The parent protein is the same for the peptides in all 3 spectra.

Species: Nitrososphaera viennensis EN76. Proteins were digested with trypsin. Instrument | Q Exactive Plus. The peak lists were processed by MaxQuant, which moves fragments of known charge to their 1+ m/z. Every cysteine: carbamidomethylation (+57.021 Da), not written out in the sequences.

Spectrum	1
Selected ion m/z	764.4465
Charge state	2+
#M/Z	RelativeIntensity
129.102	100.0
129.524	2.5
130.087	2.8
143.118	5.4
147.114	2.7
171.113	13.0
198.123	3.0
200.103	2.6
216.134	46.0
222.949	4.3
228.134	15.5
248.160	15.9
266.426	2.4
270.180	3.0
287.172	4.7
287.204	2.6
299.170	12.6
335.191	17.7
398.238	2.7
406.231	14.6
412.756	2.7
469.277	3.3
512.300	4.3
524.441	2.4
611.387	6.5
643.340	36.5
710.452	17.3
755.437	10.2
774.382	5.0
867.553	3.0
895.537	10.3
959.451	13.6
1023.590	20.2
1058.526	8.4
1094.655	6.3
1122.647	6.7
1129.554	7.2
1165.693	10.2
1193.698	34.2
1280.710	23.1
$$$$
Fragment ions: y(2) 248.160; internal-ASK 287.172; internal-AQV 299.170; y(3) 335.191; internal-IVNA 398.238; y(4) 406.231; b(7) 2+ 412.756; b(9) 2+ 512.300; b(5) 611.387; b(6) 710.452; prec-H2O 2+ 755.437; b(8) 895.537; b(9) 1023.590; b(10) 1122.647; b(11) 1193.698; b(12) 1280.710
Candidates, best first: {"RVLEIVNAQVASKT": 0.99}

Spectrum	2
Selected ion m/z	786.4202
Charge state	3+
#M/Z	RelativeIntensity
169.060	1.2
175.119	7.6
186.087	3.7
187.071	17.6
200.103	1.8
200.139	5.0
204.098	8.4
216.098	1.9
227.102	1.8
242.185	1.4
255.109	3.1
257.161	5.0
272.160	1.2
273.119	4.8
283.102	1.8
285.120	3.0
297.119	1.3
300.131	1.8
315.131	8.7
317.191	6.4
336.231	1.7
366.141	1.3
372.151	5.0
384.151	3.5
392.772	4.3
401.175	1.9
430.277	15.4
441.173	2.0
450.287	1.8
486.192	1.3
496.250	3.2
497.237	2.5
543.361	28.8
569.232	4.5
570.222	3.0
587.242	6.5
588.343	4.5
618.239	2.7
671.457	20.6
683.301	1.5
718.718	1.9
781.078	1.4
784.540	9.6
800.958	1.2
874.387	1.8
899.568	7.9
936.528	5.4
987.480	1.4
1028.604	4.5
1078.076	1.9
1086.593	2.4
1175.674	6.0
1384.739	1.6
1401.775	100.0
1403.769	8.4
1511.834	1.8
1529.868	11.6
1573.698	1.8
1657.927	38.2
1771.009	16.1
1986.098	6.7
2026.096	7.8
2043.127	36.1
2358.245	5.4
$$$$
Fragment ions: b(2)-H2O 169.060; y(1) 175.119; internal-QG 186.087; b(2) 187.071; internal-AQ 200.103; internal-AK 200.139; internal-NT 216.098; internal-PE 227.102; internal-IK 242.185; internal-GNT-H2O 255.109; internal-GAK 257.161; internal-TIG 272.160; internal-GNT 273.119; b(3)-H2O 297.119; internal-QGN 300.131; b(3) 315.131; y(3) 317.191; y(6) 2+ 336.231; b(4) 372.151; y(7) 2+ 392.772; internal-QGNT 401.175; y(4) 430.277; y(8) 2+ 450.287; b(5) 486.192; y(5) 543.361; b(6)-H2O 569.232; b(6) 587.242; y(10) 2+ 588.343; internal-PEFED 618.239; y(6) 671.457; b(7)-NH3 683.301; y(7) 784.540; y(14) 2+ 800.958; y(8) 899.568; y(17) 2+ 936.528; y(9) 1028.604; y(10) 1175.674; y(12)-NH3 1384.739; y(12) 1401.775; y(13) 1529.868; b(15) 1573.698; y(15) 1657.927; y(16) 1771.009; y(18) 1986.098; y(19)-NH3 2026.096; y(19) 2043.127
Candidates, best first: {"DAQGNTIGAKPEFEDIKIIAAR": 0.99}

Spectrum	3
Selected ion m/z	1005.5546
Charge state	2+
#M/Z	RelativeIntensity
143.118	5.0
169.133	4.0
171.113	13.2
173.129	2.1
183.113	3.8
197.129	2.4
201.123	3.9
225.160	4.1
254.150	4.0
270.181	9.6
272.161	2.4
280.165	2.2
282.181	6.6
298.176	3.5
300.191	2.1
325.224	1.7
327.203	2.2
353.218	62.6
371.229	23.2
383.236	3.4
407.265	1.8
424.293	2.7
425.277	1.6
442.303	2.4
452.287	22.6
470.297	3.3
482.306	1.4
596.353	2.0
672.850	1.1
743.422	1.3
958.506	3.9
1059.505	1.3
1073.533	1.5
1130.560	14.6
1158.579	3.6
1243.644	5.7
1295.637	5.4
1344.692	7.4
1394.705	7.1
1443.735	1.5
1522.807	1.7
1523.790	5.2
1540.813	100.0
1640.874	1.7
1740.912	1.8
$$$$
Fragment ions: a(2) 143.118; internal-VP-CO 169.133; b(2) 171.113; internal-VT-CO 173.129; internal-VT-H2O 183.113; internal-VP 197.129; internal-VT 201.123; internal-TIG-H2O 254.150; b(3) 270.181; internal-TIG 272.161; internal-TVP-H2O 280.165; internal-VVT-H2O 282.181; internal-TVP 298.176; internal-VVT 300.191; b(4)-H2O 353.218; b(4) 371.229; y(3) 383.236; a(5) 442.303; b(5)-H2O 452.287; b(5) 470.297; y(4) 482.306; y(5) 596.353; y(12) 2+ 672.850; y(6) 743.422; y(8) 958.506; y(9) 1073.533; y(10) 1130.560; y(11) 1243.644; y(12) 1344.692; y(14)-H2O 1522.807; y(14)-NH3 1523.790; y(14) 1540.813
Candidates, best first: {"AVVTVPVTIGDNTFNVHVK": 0.99}

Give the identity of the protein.
Nickel pincer cofactor biosynthesis protein LarC (NVIE_013770, A0A060HR12).

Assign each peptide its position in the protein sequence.
AVVTVPVTIGDNTFNVHVK (348-366), DAQGNTIGAKPEFEDIKIIAAR (370-391), RVLEIVNAQVASKT (398-411).

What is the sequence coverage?
55 of 411 residues (13%).